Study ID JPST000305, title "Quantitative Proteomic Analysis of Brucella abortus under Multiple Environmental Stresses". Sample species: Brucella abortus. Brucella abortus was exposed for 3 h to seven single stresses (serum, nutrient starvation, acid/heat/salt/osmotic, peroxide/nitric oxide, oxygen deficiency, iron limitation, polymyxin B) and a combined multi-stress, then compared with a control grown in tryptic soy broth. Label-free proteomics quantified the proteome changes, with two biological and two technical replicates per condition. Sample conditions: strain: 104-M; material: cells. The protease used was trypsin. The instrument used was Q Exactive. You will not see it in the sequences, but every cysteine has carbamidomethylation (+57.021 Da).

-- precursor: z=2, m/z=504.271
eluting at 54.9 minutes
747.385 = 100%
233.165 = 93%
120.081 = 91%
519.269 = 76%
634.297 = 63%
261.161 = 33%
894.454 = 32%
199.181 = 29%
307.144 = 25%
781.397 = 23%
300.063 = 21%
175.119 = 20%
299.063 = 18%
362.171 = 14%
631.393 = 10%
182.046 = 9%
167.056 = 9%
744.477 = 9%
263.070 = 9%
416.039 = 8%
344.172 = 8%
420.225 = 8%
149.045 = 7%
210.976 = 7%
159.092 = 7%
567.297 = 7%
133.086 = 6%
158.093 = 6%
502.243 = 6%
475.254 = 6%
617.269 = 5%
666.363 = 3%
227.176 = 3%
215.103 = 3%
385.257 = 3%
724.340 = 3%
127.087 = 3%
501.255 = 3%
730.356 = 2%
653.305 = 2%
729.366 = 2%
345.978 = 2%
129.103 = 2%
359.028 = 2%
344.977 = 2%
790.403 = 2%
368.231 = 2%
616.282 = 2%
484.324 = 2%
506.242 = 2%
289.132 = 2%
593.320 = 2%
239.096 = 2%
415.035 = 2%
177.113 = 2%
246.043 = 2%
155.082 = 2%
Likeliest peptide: LFIDGTWR, very strong, 99%
Mods: none; Calculated mass: 1006.5236 Da; Cleavages seen: 5 of 7; Stretches of unproven order: G5-W7
Identified fragments:
120.081  Imm-F
158.093  y1-NH3
159.092  Imm-W
175.119  y1
233.165  a2
261.161  b2
344.172  y2-NH3
501.255  y4-H2O
502.243  y4-NH3
519.269  y4
616.282  y5-H2O
617.269  y5-NH3
634.297  y5
729.366  y6-H2O
730.356  y6-NH3
747.385  y6
894.454  y7